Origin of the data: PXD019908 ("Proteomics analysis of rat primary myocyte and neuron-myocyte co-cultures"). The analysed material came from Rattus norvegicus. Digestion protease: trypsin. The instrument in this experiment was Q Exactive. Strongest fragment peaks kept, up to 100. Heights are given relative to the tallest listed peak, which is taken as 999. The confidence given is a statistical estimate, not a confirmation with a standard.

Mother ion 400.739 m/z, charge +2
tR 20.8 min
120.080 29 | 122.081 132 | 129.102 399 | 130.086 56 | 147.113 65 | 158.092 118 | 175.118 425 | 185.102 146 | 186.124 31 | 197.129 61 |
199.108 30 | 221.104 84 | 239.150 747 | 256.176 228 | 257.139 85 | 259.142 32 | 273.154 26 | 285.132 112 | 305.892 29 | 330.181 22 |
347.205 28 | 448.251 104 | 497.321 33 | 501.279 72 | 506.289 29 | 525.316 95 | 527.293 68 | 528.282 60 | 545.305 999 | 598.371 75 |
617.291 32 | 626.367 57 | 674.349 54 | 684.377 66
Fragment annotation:
- 545.31: y5
- 239.15: b2-NH3
- 175.12: y1
- 256.18: b2
- 158.09: y1-NH3
- 448.25: y4
- 525.32: b5
- 598.37: a6
- 527.29: y5-H2O
- 684.38: y6-NH3
- 528.28: y5-NH3
- 626.37: b6
- 497.32: a5
- 259.14: y2-NH3
- 199.11: internal PT
- 347.21: y3
- 273.15: y5++
- 330.18: y3-NH3
Putative peptide: VRPTATR
Match probability: 99%
Formula: C33H61N13O10
Monoisotopic mass: 799.4664 Da
Explained intensity: 69%
Bond coverage: 5 of 6
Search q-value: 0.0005
Order not fixed by the main ion series: V1-R2